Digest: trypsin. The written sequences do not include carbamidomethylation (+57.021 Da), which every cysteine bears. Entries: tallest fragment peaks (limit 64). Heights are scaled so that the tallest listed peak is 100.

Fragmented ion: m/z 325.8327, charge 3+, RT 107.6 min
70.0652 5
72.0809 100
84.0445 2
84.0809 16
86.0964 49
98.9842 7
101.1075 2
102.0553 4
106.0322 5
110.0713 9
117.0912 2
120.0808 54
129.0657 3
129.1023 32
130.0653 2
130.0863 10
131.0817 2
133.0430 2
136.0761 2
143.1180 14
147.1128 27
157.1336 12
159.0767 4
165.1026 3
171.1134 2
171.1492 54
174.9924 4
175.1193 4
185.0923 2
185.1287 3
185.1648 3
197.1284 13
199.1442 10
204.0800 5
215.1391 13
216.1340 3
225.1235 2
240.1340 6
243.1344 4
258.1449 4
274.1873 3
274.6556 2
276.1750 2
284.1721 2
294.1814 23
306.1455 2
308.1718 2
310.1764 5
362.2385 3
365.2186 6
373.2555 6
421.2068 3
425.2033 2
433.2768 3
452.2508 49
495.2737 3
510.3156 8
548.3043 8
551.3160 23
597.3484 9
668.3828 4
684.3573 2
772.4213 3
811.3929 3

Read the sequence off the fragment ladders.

Charge 3+ and m/z 325.8327 put the neutral mass of the precursor at 974.476 Da.

The y ions, taken from the C-terminus, build up from water plus a proton (19.018):
y1 175.1193: +156.1015 = R
y2 274.1873: +99.0680 = V
y3 373.2555: +99.0682 = V
y4 510.3156: +137.0601 = H
y5 597.3484: +87.0328 = S
y6 668.3828: +71.0344 = A
What remains between the final y ion and the whole peptide (MH+)? 307.10 = a mass that would fit C(+57.02) + F

Together the steps give (307.10 Da)ASHVVR, with each open stretch written as its mass.

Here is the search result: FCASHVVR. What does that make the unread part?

307.10 = FC[Carbamidomethyl] (calculated 307.099)
The whole peptide comes to 974.476 Da, against 974.476 measured.

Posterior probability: 99%
Matched peaks:
72.0809 V immonium
110.0713 H immonium
120.0808 F immonium
133.0430 C(cam) immonium
175.1193 y1
274.1873 y2
373.2555 y3
510.3156 y4
597.3484 y5
668.3828 y6
811.3929 y7-NH3